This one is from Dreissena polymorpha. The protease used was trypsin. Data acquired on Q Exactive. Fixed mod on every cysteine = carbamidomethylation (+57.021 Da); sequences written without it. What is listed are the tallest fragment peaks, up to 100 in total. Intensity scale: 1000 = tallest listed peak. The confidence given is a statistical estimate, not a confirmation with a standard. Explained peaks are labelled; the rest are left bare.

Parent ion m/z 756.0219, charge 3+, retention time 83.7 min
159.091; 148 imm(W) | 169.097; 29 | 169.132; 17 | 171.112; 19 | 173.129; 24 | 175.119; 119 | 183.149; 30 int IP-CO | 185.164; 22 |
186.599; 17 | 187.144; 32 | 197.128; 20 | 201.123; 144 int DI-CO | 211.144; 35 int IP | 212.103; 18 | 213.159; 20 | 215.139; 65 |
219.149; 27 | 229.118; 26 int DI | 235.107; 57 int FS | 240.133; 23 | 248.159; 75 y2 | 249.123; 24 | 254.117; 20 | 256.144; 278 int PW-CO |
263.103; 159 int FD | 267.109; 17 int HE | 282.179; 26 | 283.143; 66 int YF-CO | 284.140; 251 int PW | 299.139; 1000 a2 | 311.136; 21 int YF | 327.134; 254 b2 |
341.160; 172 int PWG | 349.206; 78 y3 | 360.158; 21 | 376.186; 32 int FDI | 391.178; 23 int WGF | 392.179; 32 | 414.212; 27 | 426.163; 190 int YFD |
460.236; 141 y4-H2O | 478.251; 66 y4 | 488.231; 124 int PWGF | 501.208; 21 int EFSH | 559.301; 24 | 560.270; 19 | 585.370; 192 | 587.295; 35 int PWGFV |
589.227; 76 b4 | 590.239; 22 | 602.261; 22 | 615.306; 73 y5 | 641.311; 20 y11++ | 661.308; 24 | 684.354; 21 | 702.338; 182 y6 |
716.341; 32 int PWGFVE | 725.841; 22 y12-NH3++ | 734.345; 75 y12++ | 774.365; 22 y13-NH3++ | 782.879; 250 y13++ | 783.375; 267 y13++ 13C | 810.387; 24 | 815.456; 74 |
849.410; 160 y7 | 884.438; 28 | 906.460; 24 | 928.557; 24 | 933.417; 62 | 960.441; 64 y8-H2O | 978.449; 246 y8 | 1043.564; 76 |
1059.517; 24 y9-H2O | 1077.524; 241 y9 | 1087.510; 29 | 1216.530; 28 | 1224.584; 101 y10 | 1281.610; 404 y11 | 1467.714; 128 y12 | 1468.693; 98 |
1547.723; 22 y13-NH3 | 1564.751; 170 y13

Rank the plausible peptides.
* YYFDIPWGFVEFSHETTK	99%

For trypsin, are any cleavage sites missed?
None present.